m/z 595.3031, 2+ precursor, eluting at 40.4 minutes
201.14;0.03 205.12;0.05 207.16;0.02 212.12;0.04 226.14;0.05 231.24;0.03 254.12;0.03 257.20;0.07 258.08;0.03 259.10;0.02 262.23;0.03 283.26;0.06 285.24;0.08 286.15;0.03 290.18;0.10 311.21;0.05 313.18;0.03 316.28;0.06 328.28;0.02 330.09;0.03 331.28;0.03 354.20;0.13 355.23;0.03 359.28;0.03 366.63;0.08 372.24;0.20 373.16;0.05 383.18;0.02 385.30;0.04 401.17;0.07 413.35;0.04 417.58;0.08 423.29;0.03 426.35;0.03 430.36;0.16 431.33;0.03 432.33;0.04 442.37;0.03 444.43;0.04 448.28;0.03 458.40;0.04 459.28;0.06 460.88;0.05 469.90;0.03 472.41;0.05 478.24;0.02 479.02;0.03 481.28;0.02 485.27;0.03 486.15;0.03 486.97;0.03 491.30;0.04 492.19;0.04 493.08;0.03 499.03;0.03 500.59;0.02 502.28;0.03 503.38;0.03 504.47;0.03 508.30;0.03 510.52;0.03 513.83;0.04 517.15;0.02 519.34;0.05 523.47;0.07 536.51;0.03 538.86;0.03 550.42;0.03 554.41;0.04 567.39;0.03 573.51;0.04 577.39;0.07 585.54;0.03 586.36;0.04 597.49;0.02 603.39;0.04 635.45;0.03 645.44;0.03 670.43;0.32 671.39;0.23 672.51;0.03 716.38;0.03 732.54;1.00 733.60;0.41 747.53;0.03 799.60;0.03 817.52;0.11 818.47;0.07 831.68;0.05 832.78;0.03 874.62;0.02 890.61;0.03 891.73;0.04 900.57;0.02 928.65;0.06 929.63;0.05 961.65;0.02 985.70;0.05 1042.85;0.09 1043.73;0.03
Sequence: FGGPVPYRPAE
Conf.: 0.99
Modified residues: none
Formula: C56H80N14O15
Error: -0.9 ppm
Matched intensity: 35%
Bond coverage: 7 of 10
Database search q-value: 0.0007
Observed mass: 1188.592 Da
Termini: one end was not made by the enzyme
Residues the ladder does not order: F1-G2, P9-E11
Marked peaks:
- y6, 732.54
- y6 isotope, 733.60
- a5, 430.36
- b10 or y10, 1042.85
- y8, 928.65
- y3, 316.28
- y7, 831.68
- y9, 985.70
- y4, 472.41
- b5, 458.40
- b4, 359.28
- y5, 635.45
- b3, 262.23
- y7 isotope, 832.78
- b8, 874.62

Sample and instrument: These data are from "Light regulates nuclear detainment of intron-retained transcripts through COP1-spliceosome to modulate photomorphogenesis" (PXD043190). Organism(s): Arabidopsis thaliana. Recorded for this sample: genotype: DCS4 overexpression (Flag tag); treatment: immunoprecipitation bait DCS4 (Flag tag). The proteins were cleaved with trypsin. For these measurements the instrument was Orbitrap Fusion and fragmentation was done by HCD. Fragment m/z values are accurate only to about 0.5.